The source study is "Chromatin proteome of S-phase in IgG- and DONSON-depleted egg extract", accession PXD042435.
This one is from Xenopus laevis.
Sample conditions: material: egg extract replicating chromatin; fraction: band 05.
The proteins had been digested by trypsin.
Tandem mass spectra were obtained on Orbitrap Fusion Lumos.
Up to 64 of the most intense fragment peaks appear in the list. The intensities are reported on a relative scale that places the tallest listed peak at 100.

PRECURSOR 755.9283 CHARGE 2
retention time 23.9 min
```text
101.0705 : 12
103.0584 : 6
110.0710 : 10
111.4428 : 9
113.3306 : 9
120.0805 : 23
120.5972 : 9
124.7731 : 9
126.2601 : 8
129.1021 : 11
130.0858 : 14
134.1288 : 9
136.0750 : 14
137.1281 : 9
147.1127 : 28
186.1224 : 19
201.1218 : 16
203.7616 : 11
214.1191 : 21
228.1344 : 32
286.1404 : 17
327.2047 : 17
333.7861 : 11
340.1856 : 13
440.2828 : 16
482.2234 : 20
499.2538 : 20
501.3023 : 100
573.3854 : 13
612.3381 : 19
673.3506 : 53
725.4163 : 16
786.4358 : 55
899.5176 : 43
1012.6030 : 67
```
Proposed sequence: GDINVLLIGDPSVAK, secure, 99%
Mods: none | Share of listed intensity explained: 77% | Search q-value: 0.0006 | Order not shown by the fragments: G1-I3, N4-V5, G9-D10, P11-A14
What each peak is: 147.11: y1, 501.30: y5, 673.35: y7, 786.44: y8, 899.52: y9, 1012.60: y10, 286.14: b3, 499.25: b5, 612.34: b6, 725.42: b7, 129.10: y1-H2O, 130.09: y1-NH3, 201.12: y2-NH3, 482.22: b5-NH3, 186.12: NV-CO internal, 214.12: NV internal, 228.13: IN internal, 327.20: INV internal, 440.28: INVL internal